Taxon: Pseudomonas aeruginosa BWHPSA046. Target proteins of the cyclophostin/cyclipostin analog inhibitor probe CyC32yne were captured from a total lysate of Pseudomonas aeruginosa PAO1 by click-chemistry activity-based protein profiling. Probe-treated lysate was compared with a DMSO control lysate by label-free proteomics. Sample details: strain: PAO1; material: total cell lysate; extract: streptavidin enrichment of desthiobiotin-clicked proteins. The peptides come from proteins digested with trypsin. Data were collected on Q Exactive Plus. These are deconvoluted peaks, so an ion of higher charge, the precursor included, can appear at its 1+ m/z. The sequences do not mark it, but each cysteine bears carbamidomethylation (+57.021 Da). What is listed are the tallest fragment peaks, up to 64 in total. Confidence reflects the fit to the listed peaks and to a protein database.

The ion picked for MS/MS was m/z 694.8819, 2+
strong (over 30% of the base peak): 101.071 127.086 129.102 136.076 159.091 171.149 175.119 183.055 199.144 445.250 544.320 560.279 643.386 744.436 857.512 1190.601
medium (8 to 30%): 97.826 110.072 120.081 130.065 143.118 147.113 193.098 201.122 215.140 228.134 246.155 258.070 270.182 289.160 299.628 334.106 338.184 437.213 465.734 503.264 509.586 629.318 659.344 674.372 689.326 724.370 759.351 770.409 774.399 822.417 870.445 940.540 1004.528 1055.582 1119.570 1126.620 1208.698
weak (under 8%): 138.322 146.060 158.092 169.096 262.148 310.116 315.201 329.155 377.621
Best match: VVADM(+15.99)LTVVGVNR
Posterior probability: 99%
Mods: oxidation on M5
Elemental formula: C59H105N17O19S
Theoretical neutral mass: 1387.7493 Da
Precursor mass error: -0.1 ppm
Explained intensity: 44%
Cleavages seen: 9 of 12
Species: Pseudomonas aeruginosa
Annotation: 744.44: y7, 171.15: a2, 544.32: y5, 199.14: b2, 175.12: y1, 857.51: y8, 445.25: y4, 1190.60: y11, 643.39: y6, 1119.57: y10, 1126.62: y11-CH4SO, 334.11: int ADM(+15.99), 289.16: y2, 1055.58: y10-CH4SO, 270.18: b3, 158.09: y1-NH3